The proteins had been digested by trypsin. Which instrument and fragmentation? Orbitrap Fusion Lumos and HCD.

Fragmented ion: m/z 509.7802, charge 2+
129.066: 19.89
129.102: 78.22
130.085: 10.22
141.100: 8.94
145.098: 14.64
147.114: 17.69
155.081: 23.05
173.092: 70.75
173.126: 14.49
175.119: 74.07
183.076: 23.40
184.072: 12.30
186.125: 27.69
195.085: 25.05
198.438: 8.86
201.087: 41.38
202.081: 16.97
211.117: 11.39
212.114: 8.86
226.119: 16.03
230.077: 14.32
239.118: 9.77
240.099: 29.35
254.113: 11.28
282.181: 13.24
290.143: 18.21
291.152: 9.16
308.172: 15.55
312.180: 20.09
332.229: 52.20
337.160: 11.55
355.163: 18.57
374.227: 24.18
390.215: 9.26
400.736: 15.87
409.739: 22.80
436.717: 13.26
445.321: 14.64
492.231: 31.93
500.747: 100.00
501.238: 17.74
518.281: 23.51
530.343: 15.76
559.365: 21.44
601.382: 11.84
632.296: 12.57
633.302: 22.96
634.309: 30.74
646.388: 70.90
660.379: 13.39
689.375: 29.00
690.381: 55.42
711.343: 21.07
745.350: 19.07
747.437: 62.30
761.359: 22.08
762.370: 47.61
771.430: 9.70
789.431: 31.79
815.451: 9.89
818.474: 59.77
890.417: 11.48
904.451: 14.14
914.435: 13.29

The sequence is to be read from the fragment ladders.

The neutral mass is 1017.546 Da for the 2+ precursor at m/z 509.7802.

y series from the C-terminal end, starting value H2O + H+ (19.018):
y1 147.114: +128.096 = K
y2 332.229: +185.115 = K(+57.02)
y3 445.321: +113.092 = L/I
y4 559.365: +114.044 = N
y5 646.388: +87.023 = S
y6 747.437: +101.049 = T
y7 818.474: +71.037 = A
Step from the final y ion to the whole peptide (MH+): 200.08 = maybe A + E; order not shown

The steps fix [200.08 Da]ATSNLK[Carbamidomethyl]K, where a mass stands for residues that they leave open. Mass does not tell L from I, so L stands for either.

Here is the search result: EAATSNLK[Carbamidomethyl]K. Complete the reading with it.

EA accounts for the 200.08 gap (calc. 200.080).
The peptide's calculated mass is 1017.545 Da.

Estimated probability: 0.90
Peak labels:
y1-H2O 129.102
y1-NH3 130.085
y1 147.114
a2 173.092
b2-H2O 183.076
b2 201.087
b3-H2O 254.113
y2 332.229
b4-H2O 355.163
y6^2+ 374.227
y7-H2O^2+ 400.736
y7^2+ 409.739
y3 445.321
y4 559.365
y5 646.388
y6 747.437
y7 818.474